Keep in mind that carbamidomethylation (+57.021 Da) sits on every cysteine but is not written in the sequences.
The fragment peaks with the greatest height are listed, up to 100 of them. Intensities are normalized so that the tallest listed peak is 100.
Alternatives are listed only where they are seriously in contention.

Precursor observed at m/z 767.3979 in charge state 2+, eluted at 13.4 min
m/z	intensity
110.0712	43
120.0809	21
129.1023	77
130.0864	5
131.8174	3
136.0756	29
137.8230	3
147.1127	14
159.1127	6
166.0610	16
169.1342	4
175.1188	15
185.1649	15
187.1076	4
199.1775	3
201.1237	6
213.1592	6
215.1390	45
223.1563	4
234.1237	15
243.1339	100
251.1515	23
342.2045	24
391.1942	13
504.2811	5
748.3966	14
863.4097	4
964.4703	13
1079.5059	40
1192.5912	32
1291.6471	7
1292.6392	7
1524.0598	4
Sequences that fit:
1. LEVLDTDMIISER [99%]
Theoretical neutral mass: 1532.7756 Da
Precursor error: +3.7 ppm
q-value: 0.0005
Protein: Shikimate kinase (aroK, P56073)
Position in protein: 27-39
Protein's organism: Helicobacter pylori
Order taken from the database: L1-E2, M8-I9, S11-E12
Assignments: {"y1": 175.12, "internal VL-28": 185.16, "internal IS": 201.12, "internal VL": 213.16, "a2": 215.14, "b2": 243.13, "b3": 342.20, "y3": 391.19, "y4": 504.28, "y6": 748.40, "y7": 863.41, "y8": 964.47, "y9": 1079.51, "y10": 1192.59, "y11": 1291.65, "y11 13C": 1292.64}

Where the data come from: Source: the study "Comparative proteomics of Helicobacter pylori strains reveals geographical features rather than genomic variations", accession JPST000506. Proteolysis was carried out with trypsin.